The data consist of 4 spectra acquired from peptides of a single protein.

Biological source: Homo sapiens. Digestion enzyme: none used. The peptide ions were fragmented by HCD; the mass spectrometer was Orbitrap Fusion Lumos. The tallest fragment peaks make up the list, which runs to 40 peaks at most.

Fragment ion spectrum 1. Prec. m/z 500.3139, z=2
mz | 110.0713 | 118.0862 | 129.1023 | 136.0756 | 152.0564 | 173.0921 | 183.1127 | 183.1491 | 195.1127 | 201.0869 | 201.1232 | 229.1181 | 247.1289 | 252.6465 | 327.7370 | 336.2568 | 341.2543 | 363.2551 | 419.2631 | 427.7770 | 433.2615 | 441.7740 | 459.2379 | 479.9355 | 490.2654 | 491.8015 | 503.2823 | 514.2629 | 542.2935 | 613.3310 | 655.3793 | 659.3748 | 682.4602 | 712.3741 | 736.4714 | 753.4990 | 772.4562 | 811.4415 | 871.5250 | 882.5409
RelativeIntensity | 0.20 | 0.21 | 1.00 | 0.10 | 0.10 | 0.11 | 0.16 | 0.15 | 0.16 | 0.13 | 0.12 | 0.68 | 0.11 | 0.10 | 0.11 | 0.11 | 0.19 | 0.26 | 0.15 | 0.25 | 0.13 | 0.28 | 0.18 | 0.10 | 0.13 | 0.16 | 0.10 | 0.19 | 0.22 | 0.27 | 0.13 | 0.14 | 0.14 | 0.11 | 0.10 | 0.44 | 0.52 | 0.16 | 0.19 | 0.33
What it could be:
1. KVIKNVAEV (99%)
Peaks accounted for:
118.0862,y1+
173.0921,internal AE-CO
201.0869,internal AE
229.1181,y2-H2O+
247.1289,y2+
341.2543,b3+
433.2615,b8-NH3++
441.7740,b8++
491.8015,precursor-NH3++
659.3748,y6+
682.4602,b6+
736.4714,b7-NH3+
753.4990,b7+
772.4562,y7+
871.5250,y8+
882.5409,b8+

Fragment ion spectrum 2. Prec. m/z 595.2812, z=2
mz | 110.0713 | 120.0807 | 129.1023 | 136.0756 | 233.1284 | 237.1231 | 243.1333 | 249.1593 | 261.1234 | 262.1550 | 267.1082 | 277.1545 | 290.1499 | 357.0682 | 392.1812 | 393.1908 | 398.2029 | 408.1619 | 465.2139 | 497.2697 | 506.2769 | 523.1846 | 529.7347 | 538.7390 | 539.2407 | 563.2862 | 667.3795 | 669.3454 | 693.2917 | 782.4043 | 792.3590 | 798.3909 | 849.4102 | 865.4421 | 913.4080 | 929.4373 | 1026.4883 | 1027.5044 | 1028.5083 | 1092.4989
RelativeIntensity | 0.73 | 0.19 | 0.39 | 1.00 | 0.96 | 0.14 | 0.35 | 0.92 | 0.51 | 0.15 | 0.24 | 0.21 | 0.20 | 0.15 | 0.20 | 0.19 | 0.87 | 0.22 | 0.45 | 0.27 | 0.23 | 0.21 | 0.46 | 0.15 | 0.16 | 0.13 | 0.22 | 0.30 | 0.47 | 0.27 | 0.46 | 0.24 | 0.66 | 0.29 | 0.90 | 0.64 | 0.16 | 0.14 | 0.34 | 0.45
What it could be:
1. PYM[+15.9949]DAVVHEI (99%)
Peaks accounted for:
110.0713,immonium H
136.0756,immonium Y
233.1284,a2+
243.1333,y2-H2O+
261.1234,b2+
267.1082,internal HE
398.2029,y3+
408.1619,b3+
465.2139,b8++
497.2697,y4+
523.1846,b4+
529.7347,b9++
563.2862,precursor-CH4SO++
667.3795,y6+
693.2917,b6+
782.4043,y7+
792.3590,b7+
865.4421,y8-CH4SO+
929.4373,y8+
1028.5083,y9-CH4SO+
1092.4989,y9+

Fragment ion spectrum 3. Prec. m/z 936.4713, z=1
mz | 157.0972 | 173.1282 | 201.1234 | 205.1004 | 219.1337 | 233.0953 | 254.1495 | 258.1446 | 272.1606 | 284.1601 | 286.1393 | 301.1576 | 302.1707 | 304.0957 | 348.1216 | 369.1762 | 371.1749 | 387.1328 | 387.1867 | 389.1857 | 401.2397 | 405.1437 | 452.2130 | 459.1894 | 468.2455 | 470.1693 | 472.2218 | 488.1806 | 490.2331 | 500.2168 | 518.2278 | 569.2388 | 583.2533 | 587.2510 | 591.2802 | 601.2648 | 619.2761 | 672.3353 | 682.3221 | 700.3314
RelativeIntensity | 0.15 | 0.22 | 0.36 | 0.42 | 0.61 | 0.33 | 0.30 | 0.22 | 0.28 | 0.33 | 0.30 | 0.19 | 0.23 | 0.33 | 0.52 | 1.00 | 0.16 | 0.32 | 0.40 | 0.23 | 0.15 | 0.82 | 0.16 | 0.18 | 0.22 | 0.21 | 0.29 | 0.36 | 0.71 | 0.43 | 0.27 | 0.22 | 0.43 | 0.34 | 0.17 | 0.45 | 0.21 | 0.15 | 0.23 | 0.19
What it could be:
1. TMDGITVTV (99%)
Peaks accounted for:
201.1234,y2-H2O+
205.1004,a2+
219.1337,y2+
233.0953,b2+
254.1495,internal GIT-H2O
272.1606,internal GIT
284.1601,internal TVT-H2O
286.1393,internal DGI
302.1707,internal TVT
304.0957,internal MDG
348.1216,b3+
387.1328,b4-H2O+
387.1867,internal DGIT
401.2397,y4-H2O+
405.1437,b4+
490.2331,a5+
500.2168,b5-H2O+
518.2278,b5+
591.2802,a6+
601.2648,b6-H2O+
619.2761,b6+
700.3314,b7-H2O+

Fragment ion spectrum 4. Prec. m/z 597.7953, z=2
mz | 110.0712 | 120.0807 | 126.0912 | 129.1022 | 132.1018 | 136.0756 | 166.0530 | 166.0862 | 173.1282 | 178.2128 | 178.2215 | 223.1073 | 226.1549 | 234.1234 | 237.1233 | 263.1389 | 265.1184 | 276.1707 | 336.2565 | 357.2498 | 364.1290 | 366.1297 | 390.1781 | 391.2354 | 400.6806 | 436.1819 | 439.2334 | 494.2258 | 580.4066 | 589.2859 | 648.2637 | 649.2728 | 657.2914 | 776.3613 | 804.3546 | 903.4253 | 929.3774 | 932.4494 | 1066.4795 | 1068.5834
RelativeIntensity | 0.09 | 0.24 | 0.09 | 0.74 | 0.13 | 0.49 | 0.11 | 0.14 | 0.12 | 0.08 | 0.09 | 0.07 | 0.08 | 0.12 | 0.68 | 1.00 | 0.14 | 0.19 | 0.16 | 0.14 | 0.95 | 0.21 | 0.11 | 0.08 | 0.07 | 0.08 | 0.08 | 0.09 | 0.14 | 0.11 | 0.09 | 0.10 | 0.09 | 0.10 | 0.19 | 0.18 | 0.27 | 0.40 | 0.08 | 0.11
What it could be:
1. KYSDYFKPF (99%)
Peaks accounted for:
120.0807,immonium F
136.0756,immonium Y
166.0862,y1+
263.1389,y2+
366.1297,internal YSD
391.2354,y3+
439.2334,internal YFK
494.2258,b4+
589.2859,precursor-NH3++
657.2914,b5+
776.3613,a6+
804.3546,b6+
903.4253,y7+
932.4494,b7+
1066.4795,y8+

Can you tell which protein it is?
Cytochrome P450 2E1 (CYP2E1, P05181).

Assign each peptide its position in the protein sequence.
KVIKNVAEV (234-242), TMDGITVTV (285-293), PYMDAVVHEI (348-357), KYSDYFKPF (422-430).

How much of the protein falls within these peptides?
The coverage comes to 37 of 493 residues, or 8%.